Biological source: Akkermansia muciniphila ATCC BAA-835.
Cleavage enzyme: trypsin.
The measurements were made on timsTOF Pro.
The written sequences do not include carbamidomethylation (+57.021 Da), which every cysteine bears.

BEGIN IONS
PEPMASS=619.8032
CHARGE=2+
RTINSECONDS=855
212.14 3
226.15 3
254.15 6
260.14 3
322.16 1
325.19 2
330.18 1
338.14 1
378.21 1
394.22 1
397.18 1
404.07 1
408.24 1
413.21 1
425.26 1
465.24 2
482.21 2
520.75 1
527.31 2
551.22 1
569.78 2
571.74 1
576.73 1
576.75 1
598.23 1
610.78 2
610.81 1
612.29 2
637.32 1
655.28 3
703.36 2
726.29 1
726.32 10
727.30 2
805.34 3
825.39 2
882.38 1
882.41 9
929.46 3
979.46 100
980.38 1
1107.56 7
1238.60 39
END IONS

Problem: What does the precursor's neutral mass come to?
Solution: Multiplying (m/z − 1.00728) by 2 gives a neutral mass of 1237.592 Da.

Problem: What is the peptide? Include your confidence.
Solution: MKPGVASFMDR, probability 99%

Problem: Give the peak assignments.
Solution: 226.15: internal KP | 254.15: internal PGV | 260.14: b2 | 325.19: internal PGVA | 397.18: b4-NH3 | 551.22: y4-NH3 | 610.81: p-H2O²⁺ | 655.28: y5 | 726.32: y6 | 825.39: y7 | 882.41: y8 | 979.46: y9 | 1107.56: y10 | 1238.60: p

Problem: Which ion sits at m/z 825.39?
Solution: m/z 825.39 is due to y7, that is, the last 7 residues (VASFMDR), charge 1+.

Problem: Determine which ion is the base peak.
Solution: The signal at m/z 979.46 is annotated y9: the last 9 residues (PGVASFMDR), charge 1+.